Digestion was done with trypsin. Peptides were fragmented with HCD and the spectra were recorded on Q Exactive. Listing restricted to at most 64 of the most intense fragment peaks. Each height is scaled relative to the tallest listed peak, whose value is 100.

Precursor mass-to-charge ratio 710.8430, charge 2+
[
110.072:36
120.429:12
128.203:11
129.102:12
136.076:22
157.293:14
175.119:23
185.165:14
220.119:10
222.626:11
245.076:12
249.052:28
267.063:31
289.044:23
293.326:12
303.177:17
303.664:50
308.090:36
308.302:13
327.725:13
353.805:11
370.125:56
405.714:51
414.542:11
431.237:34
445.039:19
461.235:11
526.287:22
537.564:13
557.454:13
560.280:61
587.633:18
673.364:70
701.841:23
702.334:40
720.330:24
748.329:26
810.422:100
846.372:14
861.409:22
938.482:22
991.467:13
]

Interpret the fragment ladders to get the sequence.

Precursor: m/z 710.8430; charge: 2+; neutral mass: 1419.671 Da.

y ions in order from the C-terminus, measured from water plus a proton (19.018):
y1 175.119: +156.101 = R
y2 303.177: +128.058 = Q
y3 431.237: +128.060 = Q
y4 560.280: +129.043 = E
y5 673.364: +113.084 = L/I
y6 810.422: +137.058 = H
y7 938.482: +128.060 = Q
From the last y ion up to MH+: 482.20 = a stretch that the mass alone does not identify

b series, reading in from the N-terminus, initial value a proton (1.007):
b ion 370.125: +369.118 = a stretch that the mass alone does not identify
b ion 748.329: +378.204 = a stretch that the mass alone does not identify
b ion 861.409: +113.080 = L/I

From b 370.125, y 938.482 and the neutral mass: 113.08 = L/I

Result: {369.118}LQHLEQQR, incomplete where a mass is shown. I and L are not distinguished.

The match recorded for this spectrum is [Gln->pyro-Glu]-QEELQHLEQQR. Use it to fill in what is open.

[Gln->pyro-Glu]-QEE accounts for the 369.118 gap (calc. 369.117).
Whole peptide: calculated 1419.674 Da, measured 1419.671.

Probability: 99%
Assigned peaks: 110.072 = H immonium, 175.119 = y1, 303.177 = y2, 370.125 = b3, 405.714 = y6^2, 431.237 = y3, 461.235 = y7-NH3^2, 526.287 = y8^2, 560.280 = y4, 673.364 = y5, 701.841 = precursor-H2O^2, 702.334 = precursor-NH3^2, 720.330 = a6, 748.329 = b6, 810.422 = y6, 861.409 = b7, 938.482 = y7